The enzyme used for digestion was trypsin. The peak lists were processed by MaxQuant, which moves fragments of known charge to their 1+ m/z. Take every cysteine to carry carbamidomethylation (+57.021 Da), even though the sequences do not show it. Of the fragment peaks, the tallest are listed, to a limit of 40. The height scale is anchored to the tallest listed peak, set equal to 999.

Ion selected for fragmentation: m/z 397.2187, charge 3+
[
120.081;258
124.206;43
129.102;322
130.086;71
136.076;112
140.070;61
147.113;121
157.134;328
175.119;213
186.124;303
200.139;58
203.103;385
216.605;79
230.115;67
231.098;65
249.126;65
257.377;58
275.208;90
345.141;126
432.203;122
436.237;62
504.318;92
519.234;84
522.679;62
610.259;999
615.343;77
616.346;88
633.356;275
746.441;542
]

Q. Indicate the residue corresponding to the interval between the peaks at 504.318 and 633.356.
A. Gap of 129.038 observed, consistent with residue mass 129.043 for glutamate (E).

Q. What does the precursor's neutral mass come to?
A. Applying (m/z − 1.00728) × 3 yields 1188.634 Da.

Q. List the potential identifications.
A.
- TENVLETQKK (confidence 99%)

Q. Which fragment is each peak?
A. {"y1-H2O+": 129.102, "y1-NH3+": 130.086, "y1+": 147.113, "a2+": 203.103, "b2+": 231.098, "y2+": 275.208, "b3+": 345.141, "y4+": 504.318, "y5-H2O+": 615.343, "y5+": 633.356, "y6+": 746.441}

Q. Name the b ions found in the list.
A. b2 and b3.

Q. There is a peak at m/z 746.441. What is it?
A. m/z 746.441 is due to y6+, that is, the last 6 residues (LETQKK), charge 1+.